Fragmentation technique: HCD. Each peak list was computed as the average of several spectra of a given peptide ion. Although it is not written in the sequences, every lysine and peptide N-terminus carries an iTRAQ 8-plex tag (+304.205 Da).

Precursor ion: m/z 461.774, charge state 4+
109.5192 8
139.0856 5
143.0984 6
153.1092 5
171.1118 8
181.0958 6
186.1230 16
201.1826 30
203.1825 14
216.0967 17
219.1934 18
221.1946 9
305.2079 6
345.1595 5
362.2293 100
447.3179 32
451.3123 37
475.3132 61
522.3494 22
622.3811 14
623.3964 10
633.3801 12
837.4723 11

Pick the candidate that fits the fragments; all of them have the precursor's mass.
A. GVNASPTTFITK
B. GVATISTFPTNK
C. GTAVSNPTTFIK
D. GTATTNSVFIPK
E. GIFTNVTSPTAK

E; GIFTNVTSPTAK.

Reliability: 0.99
Annotation: 451.3123 -> y1, 522.3494 -> y2, 623.3964 -> y3, 362.2293 -> b1, 475.3132 -> b2, 622.3811 -> b3, 837.4723 -> b5, 447.3179 -> a2, 216.0967 -> int TN, 305.2079 -> intact tag